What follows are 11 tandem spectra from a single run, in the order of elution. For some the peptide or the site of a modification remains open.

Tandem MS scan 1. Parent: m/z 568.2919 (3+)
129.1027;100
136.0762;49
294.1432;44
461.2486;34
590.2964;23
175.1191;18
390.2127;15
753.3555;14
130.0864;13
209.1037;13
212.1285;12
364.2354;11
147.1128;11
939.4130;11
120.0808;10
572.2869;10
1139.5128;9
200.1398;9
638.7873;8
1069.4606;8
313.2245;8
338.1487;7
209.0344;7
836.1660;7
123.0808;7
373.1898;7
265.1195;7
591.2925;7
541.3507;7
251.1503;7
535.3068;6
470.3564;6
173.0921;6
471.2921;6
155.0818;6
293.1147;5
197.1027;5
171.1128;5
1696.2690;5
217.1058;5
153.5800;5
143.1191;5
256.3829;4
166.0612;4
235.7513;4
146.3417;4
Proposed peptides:
1. AKIIHAEGEYEASQR via the M+1 peak (very strong, 99%)
Labelled peaks: y1+ +R = 175.12 | y3+ +SQ = 390.21 | y4+ +A = 461.25 | y5+ +E = 590.30 | y6+ +Y = 753.36 | y8+ +GE = 939.41 | y10+ +AE = 1139.51 | y11++ +H = 638.79 | b2+ +AK = 200.14 | b3+ +I = 313.22 | y3-NH3+ = 373.19 | y5-H2O+ = 572.29 | internal-HAE = 338.15 | internal-IIH = 364.24 | immonium Y = 136.08

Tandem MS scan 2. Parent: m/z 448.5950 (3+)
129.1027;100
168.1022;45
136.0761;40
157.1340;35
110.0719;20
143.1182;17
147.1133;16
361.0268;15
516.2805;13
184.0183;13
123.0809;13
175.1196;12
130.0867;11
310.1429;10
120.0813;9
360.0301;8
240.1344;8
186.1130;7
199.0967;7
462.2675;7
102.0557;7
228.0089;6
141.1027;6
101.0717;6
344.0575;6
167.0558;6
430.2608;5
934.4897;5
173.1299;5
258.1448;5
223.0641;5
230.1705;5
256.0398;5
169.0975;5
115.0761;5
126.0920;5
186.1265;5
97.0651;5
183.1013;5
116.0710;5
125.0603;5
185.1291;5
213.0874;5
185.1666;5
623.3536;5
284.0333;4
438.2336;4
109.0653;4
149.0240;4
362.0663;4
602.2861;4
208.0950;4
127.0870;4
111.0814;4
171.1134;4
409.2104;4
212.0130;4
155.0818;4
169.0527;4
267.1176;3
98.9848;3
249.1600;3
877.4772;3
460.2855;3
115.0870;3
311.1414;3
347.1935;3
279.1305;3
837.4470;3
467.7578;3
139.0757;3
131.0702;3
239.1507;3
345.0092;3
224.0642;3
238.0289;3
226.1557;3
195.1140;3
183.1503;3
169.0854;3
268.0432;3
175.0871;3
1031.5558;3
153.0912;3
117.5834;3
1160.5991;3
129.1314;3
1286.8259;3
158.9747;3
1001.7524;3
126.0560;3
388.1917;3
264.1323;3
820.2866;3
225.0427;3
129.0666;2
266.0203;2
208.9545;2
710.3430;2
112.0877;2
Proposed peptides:
1. AIKPPDVYK(cam)QK (moderate, 75%)
Labelled peaks: y1+ +K = 147.11 | y3+ +K(cam)Q = 460.29 | y4+ +Y = 623.35 | y6+ +DV = 837.45 | y7++ +P = 467.76 | y8+ +P = 1031.56 | y8++ = 516.28 | b2+ +AI = 185.13 | y1-H2O+ = 129.10 | y1-NH3+ = 130.09 | y2-NH3+ = 258.14 | a2+ = 157.13 | internal-PPD = 310.14 | internal-PPDV = 409.21 | internal-KPPD = 438.23 | immonium Q = 101.07 | immonium Y = 136.08

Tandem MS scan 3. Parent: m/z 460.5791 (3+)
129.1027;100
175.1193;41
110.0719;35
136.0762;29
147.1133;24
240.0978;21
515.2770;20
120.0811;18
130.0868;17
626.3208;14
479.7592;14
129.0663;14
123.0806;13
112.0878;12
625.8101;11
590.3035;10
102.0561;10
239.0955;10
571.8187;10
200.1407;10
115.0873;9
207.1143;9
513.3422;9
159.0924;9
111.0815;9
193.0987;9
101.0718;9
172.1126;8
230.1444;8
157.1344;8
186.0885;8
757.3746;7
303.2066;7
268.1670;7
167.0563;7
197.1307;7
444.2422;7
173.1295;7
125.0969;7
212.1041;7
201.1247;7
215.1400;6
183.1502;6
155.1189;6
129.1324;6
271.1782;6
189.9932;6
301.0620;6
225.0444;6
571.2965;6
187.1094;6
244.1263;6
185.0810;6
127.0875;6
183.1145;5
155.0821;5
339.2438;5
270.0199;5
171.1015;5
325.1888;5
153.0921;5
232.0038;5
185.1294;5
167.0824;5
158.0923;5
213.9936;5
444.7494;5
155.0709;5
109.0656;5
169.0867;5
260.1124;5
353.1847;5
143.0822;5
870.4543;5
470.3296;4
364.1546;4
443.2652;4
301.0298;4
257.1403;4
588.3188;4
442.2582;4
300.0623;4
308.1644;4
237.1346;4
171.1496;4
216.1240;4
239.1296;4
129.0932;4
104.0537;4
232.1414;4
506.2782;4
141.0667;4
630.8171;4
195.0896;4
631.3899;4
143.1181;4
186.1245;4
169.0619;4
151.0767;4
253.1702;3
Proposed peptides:
1. KAYELWEARGR via the M+1 peak (very strong, 99%)
Labelled peaks: y1+ +R = 175.12 | y2+ +G = 232.14 | y4++ +AR = 230.14 | y5+ +E = 588.32 | y7++ +LW = 444.24 | y9++ +YE = 590.30 | y10++ +A = 625.81 | b2+ +KA = 200.14 | y1-NH3+ = 158.09 | y4-NH3+ = 442.26 | y5-NH3+ = 571.30 | y6-NH3+ = 757.37 | y7-NH3+ = 870.45 | b2-NH3+ = 183.11 | immonium E = 102.06 | immonium R-NH3 = 112.09 | immonium Y = 136.08 | immonium W = 159.09

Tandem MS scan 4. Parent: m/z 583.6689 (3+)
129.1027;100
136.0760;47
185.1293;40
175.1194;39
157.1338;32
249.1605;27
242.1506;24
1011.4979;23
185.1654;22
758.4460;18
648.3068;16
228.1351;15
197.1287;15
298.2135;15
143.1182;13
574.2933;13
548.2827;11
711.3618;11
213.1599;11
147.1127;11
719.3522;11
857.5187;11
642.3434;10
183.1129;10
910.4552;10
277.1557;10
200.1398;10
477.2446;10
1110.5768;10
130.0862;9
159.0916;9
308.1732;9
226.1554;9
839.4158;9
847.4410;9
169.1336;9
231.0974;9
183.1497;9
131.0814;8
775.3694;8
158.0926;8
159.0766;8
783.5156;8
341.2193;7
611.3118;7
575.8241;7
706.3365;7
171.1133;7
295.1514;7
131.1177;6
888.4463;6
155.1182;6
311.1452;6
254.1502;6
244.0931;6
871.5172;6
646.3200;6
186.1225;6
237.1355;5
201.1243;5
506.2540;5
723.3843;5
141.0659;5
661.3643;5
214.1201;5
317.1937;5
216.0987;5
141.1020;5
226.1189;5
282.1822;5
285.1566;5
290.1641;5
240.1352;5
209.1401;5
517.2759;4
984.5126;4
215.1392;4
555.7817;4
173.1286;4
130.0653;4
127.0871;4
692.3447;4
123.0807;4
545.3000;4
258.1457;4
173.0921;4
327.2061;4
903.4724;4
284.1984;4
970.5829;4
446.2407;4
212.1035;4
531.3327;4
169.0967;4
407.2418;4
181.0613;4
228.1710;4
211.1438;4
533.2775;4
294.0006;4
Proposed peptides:
1. LALVLQVTAQHQEAAR via the M+1 peak (very strong, 99%)
Labelled peaks: y1+ +R = 175.12 | y3+ +AA = 317.19 | y4+ +E = 446.24 | y5+ +Q = 574.29 | y6+ +H = 711.36 | y7+ +Q = 839.42 | y8+ +A = 910.46 | y9+ +T = 1011.50 | y9++ = 506.25 | y10+ +V = 1110.58 | y10++ = 555.78 | b2+ +LA = 185.13 | b3+ +L = 298.21 | y1-NH3+ = 158.09 | y11-NH3++ = 611.31 | a2+ = 157.13 | internal-ALV = 284.20 | internal-VLQ = 341.22

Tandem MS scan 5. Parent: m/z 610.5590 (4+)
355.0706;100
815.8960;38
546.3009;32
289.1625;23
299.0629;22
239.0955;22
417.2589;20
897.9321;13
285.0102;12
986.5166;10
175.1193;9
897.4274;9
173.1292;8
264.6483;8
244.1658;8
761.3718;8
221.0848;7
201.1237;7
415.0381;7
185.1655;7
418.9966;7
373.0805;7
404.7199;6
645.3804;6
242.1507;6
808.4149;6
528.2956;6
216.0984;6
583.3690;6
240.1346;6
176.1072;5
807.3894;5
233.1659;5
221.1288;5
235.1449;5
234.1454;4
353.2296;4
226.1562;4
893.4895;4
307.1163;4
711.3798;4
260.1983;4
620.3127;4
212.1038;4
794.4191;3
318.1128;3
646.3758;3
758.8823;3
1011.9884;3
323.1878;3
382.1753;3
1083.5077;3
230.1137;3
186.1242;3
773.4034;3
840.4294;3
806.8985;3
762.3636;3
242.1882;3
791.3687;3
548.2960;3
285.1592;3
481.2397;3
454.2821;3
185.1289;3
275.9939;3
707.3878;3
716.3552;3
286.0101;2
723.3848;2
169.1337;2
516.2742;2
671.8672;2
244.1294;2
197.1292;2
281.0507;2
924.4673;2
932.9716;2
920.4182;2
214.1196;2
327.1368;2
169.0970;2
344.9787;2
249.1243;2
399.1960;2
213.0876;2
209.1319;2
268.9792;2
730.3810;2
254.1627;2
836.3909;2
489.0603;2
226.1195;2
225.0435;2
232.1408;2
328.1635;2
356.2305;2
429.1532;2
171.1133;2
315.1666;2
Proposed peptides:
1. RPVTQEEQDRIYDYVEKGGR via the M+1 peak (very strong, 99%)
Labelled peaks: y1+ +R = 175.12 | y2+ +G = 232.14 | y3+ +G = 289.16 | y4+ +K = 417.26 | y4++ = 209.13 | y5+ +E = 546.30 | y6++ +V = 323.19 | y7++ +Y = 404.72 | y19+++ = 761.37 | b2+ +RP = 254.16 | b3+ +V = 353.23 | b4+ +T = 454.28 | b6+ +QE = 711.38 | b7+ +E = 840.43 | b9+ +QD = 1083.51 | b10++ +R = 620.31 | b13++ +IYD = 815.90 | b14++ +Y = 897.43 | y5-H2O++ = 264.65 | b13-H2O++ = 806.90 | b13-NH3++ = 807.39 | internal-EKG = 315.17 | b14++ isotope = 897.93

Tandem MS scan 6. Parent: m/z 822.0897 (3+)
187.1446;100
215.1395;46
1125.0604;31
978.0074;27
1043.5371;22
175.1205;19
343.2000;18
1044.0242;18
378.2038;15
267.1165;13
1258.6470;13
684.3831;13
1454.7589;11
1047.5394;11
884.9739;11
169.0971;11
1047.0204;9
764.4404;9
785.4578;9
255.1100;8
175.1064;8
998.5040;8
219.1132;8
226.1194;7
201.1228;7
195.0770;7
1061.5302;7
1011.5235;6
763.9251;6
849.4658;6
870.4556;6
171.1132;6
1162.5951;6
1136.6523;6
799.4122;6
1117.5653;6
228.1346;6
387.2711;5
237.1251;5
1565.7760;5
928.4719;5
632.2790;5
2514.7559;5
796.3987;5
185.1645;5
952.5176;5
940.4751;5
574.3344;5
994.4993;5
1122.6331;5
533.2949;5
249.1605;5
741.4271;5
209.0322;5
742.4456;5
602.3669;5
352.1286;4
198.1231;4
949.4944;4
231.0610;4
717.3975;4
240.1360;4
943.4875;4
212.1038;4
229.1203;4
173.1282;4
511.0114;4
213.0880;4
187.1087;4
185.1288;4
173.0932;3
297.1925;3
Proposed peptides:
1. TLYMGEASRPFLVQADRGGAPAGV via the M+1 peak (very strong, 99%)
Labelled peaks: y2+ +GV = 175.11 | y4+ +PA = 343.20 | y8+ = 684.38 | y9+ +D = 799.41 | y10+ +A = 870.46 | y11+ +Q = 998.50 | y15+ = 1454.76 | y17++ +SR = 849.47 | y18++ +A = 884.97 | y19++ +E = 949.49 | y20++ +G = 978.01 | y21++ +M = 1043.54 | y22++ +Y = 1125.06 | b2+ +TL = 215.14 | b3+ +Y = 378.20 | y3-H2O+ = 228.13 | y19-H2O++ = 940.48 | a2+ = 187.14 | internal-AP = 169.10 | internal-GAP = 226.12 | internal-APA = 240.14

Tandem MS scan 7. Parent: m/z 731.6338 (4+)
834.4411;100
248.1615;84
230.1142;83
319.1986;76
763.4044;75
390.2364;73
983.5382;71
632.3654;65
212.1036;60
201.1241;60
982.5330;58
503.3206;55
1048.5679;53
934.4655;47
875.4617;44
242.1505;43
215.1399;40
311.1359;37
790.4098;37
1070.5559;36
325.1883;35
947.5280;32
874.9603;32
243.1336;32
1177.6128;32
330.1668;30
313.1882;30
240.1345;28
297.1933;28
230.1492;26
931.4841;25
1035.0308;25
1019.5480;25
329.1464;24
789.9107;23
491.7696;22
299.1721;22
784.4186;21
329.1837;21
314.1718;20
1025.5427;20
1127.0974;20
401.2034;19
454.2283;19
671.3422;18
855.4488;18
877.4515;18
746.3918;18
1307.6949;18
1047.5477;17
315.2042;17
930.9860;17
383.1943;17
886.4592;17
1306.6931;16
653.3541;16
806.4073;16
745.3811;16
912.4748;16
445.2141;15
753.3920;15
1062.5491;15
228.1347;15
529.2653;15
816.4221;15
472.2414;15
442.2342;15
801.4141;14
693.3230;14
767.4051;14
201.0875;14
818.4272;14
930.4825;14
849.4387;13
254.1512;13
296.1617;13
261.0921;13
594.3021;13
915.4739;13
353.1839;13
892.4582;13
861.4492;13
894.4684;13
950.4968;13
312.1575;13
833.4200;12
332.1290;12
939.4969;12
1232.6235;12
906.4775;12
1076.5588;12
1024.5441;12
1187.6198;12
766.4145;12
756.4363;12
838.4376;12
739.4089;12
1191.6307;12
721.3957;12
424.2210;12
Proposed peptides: unassigned

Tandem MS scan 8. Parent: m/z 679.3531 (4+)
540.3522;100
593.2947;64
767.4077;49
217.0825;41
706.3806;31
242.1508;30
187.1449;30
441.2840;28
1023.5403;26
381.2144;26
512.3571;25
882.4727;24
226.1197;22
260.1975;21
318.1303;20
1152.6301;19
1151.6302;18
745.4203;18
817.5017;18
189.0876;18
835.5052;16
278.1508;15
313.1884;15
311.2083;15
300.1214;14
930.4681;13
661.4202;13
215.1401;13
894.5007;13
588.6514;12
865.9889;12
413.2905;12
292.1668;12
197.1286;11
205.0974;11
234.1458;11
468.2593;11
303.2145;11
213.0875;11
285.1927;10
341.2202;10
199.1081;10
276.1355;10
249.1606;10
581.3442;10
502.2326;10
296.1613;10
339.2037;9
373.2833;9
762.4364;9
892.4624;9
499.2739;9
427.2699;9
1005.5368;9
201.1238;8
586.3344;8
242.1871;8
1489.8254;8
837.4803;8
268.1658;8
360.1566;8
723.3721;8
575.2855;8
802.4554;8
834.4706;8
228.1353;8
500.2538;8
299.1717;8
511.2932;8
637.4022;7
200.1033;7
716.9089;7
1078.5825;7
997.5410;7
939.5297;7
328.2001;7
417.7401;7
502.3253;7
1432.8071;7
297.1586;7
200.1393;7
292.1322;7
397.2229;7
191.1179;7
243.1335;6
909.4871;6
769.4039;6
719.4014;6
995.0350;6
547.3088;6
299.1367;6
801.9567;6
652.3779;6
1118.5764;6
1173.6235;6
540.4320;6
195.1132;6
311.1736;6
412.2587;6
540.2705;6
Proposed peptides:
1. TDTLQYLDPRDVIADYKLPDFSK via the M+1 peak (strong, 90%)
Labelled peaks: y2+ +SK = 234.15 | y3+ +F = 381.21 | y5+ +PD = 593.29 | y6+ +L = 706.38 | y7+ +K = 834.47 | y7++ = 417.74 | y8+ +Y = 997.54 | y8++ = 499.27 | y15++ = 882.47 | y15+++ = 588.65 | b2+ +TD = 217.08 | b3+ +T = 318.13 | y5-H2O+ = 575.29 | b3-H2O+ = 300.12 | a2+ = 189.09 | internal-PDF = 360.16 | internal-PRDV = 468.26 | internal-PRDVI = 581.34 | internal-PRDVIA = 652.38

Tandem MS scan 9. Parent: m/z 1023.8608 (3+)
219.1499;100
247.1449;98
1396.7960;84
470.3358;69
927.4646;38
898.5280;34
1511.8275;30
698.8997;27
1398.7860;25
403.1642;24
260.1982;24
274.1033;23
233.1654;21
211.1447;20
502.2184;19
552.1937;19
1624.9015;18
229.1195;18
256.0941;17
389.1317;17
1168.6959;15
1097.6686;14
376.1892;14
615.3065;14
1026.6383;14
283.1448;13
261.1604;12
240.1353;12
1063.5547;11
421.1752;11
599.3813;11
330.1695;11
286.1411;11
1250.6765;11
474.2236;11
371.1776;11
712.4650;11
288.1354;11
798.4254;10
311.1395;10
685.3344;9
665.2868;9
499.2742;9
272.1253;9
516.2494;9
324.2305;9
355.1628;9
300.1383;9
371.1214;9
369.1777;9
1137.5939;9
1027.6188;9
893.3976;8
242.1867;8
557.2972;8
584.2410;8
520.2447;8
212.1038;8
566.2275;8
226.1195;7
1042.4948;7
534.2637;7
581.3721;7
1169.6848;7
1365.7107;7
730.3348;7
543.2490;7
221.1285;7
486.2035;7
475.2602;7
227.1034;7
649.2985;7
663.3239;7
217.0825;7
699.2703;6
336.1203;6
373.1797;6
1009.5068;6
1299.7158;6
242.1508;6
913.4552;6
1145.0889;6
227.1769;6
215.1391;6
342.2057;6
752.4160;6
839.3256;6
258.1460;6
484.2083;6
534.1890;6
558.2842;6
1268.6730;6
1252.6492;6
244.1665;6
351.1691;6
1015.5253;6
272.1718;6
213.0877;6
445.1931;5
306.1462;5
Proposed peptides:
1. VFIDGTFYGDTDILDPMAAKGEIEPLLK via the M+1 peak (very strong, 99%)
Labelled peaks: y2+ +LK = 260.20 | y4+ +PL = 470.34 | y5+ +E = 599.38 | y6+ +I = 712.47 | y8+ +GE = 898.53 | y9+ +K = 1026.64 | y10+ +A = 1097.67 | y11+ +A = 1168.70 | y13+ +PM = 1396.80 | y13++ = 698.90 | y14+ +D = 1511.83 | y15+ +L = 1624.90 | y20++ = 1063.55 | y21++ +Y = 1145.09 | b2+ +VF = 247.14 | b4+ +ID = 475.26 | y2-H2O+ = 242.19 | y5-H2O+ = 581.37 | b6-H2O+ = 615.31 | a2+ = 219.15 | internal-PL = 211.14 | internal-DP = 213.09 | internal-DT = 217.08 | internal-EP = 227.10 | internal-IL = 227.18 | internal-ID = 229.12 | internal-FI-CO = 233.17 | internal-DGT-H2O = 256.09 | internal-FI = 261.16 | internal-DGT = 274.10 | internal-FY-CO = 283.14 | internal-IDG = 286.14 | internal-GTF-H2O = 288.14 | internal-PMA = 300.14 | internal-GTF = 306.15 | internal-FY = 311.14 | internal-PLL = 324.23 | internal-TDI = 330.17 | internal-YGD = 336.12 | internal-DIL = 342.21 | internal-PMAA = 371.18 | internal-FID = 376.19 | internal-GDTD = 389.13 | internal-DGTF = 421.18 | internal-DTDI = 445.19 | internal-PMAAK = 499.27

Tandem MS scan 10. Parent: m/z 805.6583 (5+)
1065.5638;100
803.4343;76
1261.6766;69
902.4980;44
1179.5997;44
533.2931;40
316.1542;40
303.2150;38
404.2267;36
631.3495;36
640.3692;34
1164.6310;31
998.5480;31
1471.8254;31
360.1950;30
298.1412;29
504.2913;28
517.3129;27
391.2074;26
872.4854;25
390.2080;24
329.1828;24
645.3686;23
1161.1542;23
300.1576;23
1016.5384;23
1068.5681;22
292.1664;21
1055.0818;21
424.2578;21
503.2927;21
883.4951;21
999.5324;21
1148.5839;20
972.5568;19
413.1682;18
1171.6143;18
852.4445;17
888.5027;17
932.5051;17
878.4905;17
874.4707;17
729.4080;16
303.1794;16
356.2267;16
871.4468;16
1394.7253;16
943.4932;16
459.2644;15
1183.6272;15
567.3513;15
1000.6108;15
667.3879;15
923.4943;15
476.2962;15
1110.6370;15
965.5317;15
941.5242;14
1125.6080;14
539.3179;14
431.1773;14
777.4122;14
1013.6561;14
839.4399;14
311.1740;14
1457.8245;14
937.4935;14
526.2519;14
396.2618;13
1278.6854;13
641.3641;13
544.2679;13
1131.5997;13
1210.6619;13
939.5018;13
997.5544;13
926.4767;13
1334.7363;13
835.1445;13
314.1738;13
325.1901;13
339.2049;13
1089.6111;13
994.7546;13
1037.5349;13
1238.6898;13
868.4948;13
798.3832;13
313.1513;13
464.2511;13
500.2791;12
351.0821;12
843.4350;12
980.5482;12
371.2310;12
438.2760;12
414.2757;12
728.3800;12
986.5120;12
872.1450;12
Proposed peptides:
1. LATGVGGLTWEQVKPLIESTLKDLPIPVYVYTTYKK via the M+3 peak (strong, 90%)
Labelled peaks: y3+ +YKK = 438.28 | y4+ +T = 539.32 | y5+ +T = 640.37 | y6+ +Y = 803.43 | y7+ +V = 902.50 | y8+ +Y = 1065.56 | y8++ = 533.29 | y9+ +V = 1164.63 | y10+ +P = 1261.68 | y10++ = 631.35 | y12+ +PI = 1471.83 | b4-H2O+ = 325.19 | b5-H2O+ = 424.26 | b23-NH3++ = 1210.66 | internal-ATGV = 329.18 | internal-PVY = 360.20 | internal-PVYV = 459.26

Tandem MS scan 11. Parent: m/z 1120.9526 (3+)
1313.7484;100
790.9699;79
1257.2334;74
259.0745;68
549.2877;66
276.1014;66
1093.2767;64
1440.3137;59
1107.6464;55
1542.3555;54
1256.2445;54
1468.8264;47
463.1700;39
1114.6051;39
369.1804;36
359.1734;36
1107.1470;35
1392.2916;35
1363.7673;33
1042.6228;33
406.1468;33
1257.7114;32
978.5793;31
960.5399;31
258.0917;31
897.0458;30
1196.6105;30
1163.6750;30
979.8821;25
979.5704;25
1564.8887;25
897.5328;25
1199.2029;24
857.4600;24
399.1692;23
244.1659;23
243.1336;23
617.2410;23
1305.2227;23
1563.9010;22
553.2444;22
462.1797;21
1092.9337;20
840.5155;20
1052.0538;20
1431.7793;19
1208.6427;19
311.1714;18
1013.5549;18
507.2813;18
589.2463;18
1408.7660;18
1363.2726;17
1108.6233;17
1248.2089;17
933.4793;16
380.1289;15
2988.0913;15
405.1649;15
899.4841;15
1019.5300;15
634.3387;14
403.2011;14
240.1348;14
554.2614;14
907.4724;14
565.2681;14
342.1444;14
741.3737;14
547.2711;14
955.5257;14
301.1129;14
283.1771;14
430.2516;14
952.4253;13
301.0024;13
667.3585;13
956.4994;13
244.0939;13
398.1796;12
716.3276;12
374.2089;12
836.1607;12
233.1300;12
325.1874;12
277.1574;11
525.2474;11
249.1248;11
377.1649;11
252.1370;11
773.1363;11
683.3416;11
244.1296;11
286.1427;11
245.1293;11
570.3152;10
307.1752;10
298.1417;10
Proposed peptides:
1. QM(ox)FGPGVDNAIEKYLVPSRELLAVLQLWR via the M+2 peak (strong, 90%)
Labelled peaks: y13++ = 790.97 | y14++ +V = 840.52 | y15++ +L = 897.05 | y16++ +Y = 978.58 | y17++ +K = 1042.62 | y18++ +E = 1107.15 | y19++ +I = 1163.68 | y20++ +A = 1199.20 | y21++ +N = 1256.24 | y22++ +D = 1313.75 | y23++ +V = 1363.27 | y25++ +PG = 1440.31 | y26++ +G = 1468.83 | y27++ +F = 1542.36 | b2+ +QM(ox) = 276.10 | y13-NH3+ = 1563.90 | y22-NH3++ = 1305.22 | y25-NH3++ = 1431.78 | b2-H2O+ = 258.09 | b2-NH3+ = 259.07 | b3-CH4SO+ = 359.17 | b3-H2O+ = 405.16 | b3-NH3+ = 406.15 | b4-H2O+ = 462.18 | b4-NH3+ = 463.17 | b6-NH3+ = 617.24 | precursor-NH3+++ = 1114.61 | internal-IE = 243.13 | internal-YL = 277.16 | internal-DNA = 301.11 | internal-GPGV = 311.17 | internal-PGVD = 369.18 | internal-PGVDNA = 554.26 | y18++ isotope = 1107.65 | y23++ isotope = 1363.77

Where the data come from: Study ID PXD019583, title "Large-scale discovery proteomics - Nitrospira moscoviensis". The sample was sourced from Nitrospira moscoviensis. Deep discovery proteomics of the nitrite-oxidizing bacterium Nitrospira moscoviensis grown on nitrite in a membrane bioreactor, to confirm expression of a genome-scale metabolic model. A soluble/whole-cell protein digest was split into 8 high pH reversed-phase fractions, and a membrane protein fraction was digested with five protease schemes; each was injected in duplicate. Soluble proteins: bead/sonication lysis, TCA precipitation, urea, DTT/IAM, trypsin, high pH RP fractionation (8 fractions). Membranes: French press, ultracentrifugation, DDM solubilisation, LysC/trypsin/chymotrypsin digests, Oasis HLB. Nano-LC DDA on Q Exactive Plus, duplicate injections. Proteolytic enzyme: trypsin.